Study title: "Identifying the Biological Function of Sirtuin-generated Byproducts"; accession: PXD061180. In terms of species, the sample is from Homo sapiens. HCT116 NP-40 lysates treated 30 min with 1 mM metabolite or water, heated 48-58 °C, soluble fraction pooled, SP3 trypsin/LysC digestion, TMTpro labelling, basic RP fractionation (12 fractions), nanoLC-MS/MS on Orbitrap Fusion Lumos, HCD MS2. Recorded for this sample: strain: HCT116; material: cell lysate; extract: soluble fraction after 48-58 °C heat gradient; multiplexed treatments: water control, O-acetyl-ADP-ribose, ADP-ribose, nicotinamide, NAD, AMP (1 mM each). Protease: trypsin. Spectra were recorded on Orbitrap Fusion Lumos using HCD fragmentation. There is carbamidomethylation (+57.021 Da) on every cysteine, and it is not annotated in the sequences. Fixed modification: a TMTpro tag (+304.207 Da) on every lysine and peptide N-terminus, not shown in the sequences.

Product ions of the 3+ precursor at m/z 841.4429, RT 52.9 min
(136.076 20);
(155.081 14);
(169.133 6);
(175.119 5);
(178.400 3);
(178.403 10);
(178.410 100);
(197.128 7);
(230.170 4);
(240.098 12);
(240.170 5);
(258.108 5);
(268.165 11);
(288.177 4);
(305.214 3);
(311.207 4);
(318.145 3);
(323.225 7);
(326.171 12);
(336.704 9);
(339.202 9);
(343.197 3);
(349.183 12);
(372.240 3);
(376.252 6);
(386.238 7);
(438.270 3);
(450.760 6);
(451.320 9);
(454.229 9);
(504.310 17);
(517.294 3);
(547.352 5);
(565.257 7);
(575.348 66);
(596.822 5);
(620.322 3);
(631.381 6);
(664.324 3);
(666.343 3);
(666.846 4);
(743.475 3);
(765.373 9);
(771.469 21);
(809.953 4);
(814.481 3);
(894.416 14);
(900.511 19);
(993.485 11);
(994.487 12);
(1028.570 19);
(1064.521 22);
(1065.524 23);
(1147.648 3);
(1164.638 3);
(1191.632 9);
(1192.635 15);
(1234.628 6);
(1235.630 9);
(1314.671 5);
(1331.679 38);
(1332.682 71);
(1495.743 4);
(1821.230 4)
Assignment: AQAPVEQYPGIAVETVTDSSR, 99%
PTMs: only the fixed ones
Molecular formula: C103[13C]7H177N27[15N]2O38
Mass error: +3.3 ppm
Intensity explained: 60%
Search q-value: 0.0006
Protein: Adaptin ear-binding coat-associated protein 1 (NECAP1, Q8NC96)
Taxon: Homo sapiens
Observed mass: 2521.307 Da
Labelled peaks:
m/z 175.12: y1
m/z 349.18: y3
m/z 565.26: y5
m/z 664.32: y6
m/z 765.37: y7
m/z 894.42: y8
m/z 993.49: y9
m/z 1064.52: y10
m/z 1234.63: y12
m/z 1331.68: y13
m/z 666.34: y13²⁺
m/z 376.25: b1
m/z 504.31: b2
m/z 575.35: b3
m/z 771.47: b5
m/z 900.51: b6
m/z 1028.57: b7
m/z 1191.63: b8
m/z 1065.52: y20-NH3²⁺
m/z 547.35: a3
m/z 743.48: a5
m/z 155.08: internal PG
m/z 169.13: internal PV-CO
m/z 197.13: internal PV
m/z 240.10: internal EQ-H2O
m/z 258.11: internal EQ
m/z 268.17: internal APV
m/z 318.15: internal YPG
m/z 326.17: internal PVE
m/z 339.20: internal PGIA
m/z 438.27: internal PGIAV
m/z 454.23: internal PVEQ
m/z 136.08: Y immonium
m/z 305.21: tag ion
m/z 666.85: y13²⁺+i
m/z 994.49: y9+i
m/z 1235.63: y12+i